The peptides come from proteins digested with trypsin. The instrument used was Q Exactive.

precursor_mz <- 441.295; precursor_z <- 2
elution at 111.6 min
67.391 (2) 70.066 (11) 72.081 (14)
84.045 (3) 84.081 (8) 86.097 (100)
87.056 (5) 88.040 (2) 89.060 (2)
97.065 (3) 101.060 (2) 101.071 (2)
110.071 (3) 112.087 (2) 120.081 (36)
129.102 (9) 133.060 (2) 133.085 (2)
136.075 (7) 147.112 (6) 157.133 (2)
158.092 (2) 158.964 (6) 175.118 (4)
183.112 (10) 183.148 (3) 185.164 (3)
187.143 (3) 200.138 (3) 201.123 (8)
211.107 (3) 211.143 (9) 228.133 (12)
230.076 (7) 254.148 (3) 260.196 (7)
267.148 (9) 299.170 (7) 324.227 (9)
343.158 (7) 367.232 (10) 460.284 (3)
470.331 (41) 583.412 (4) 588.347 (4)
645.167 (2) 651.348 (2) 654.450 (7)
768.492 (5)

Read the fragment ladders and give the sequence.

In neutral form, the 2+ precursor at m/z 441.295 has a mass of 880.575 Da.

y ladder, starting at 19.018 for water plus a proton, read from the C-terminus:
y1 147.112: +128.094 = K
y2 260.196: +113.084 = L/I
y4 470.331: +210.135 = a gap that may be L/I + P (this step gives no order)
y5 583.412: +113.081 = L/I
y6 654.450: +71.038 = A
y7 768.492: +114.042 = N
Step from the final y ion to the whole peptide (MH+): 113.09 = L/I

b series, N-terminal residue first, counted from a proton (1.007):
b2 228.133: +227.126 = a gap that may be A + R, or L/I + N, or Q + V (this step gives no order)
b3 299.170: +71.037 = A

These steps get as far as LNAL[210.135 Da]LK, leaving the gaps open. L stands for leucine or isoleucine, which have the same mass.

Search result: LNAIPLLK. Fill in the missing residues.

PL accounts for the 210.135 gap (calc. 210.137).
Whole peptide: calculated 880.575 Da, measured 880.575.

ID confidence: 0.99
Fragment assignments:
y1 147.11
y2 260.20
y4 470.33
y5 583.41
y6 654.45
y7 768.49
b2 228.13
b3 299.17
y1-H2O 129.10
b2-NH3 211.11
a2 200.14
internal-IP-CO 183.15
internal-IP 211.14
internal-IPL 324.23
P immonium 70.07
K-NH3 immonium 84.08
L/I immonium 86.10
N immonium 87.06